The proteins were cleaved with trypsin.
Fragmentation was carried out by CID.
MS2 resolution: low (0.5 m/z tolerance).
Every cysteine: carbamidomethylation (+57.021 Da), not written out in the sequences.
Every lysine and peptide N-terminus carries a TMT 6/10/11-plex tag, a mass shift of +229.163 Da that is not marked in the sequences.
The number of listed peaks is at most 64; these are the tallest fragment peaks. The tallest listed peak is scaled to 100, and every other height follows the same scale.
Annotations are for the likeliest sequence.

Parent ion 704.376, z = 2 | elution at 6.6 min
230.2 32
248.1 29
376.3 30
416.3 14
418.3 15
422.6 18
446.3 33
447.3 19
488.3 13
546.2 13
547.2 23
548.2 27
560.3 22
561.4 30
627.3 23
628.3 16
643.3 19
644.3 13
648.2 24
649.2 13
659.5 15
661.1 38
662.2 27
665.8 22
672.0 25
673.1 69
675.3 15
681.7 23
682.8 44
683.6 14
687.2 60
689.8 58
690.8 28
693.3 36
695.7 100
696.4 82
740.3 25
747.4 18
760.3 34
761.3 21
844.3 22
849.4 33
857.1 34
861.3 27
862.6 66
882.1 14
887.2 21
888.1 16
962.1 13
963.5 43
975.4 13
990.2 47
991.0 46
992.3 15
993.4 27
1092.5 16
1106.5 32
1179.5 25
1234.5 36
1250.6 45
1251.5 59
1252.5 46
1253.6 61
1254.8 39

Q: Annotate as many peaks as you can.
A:
416.3 y3 +LQR
547.2 y4 +M
648.2 y5 +T
747.4 y6 +V
546.2 y9++ +ESQ
446.3 b2 +SE
661.1 b4 +SQ
760.3 b5 +V
861.3 b6 +T
992.3 b7 +M
643.3 b4-H2O
844.3 b6-NH3
975.4 b7-NH3
418.3 a2
695.7 parent-H2O++
649.2 y5 13C
761.3 b5 13C

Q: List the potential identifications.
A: SESQVTMLQR
Confidence in the match: 98%

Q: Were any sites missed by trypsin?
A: None.

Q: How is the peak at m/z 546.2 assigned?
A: At m/z 546.2: y9++, corresponding to the last 9 residues (ESQVTMLQR), charge 2+.

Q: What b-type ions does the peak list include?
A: b2, b4, b5, b6 and b7.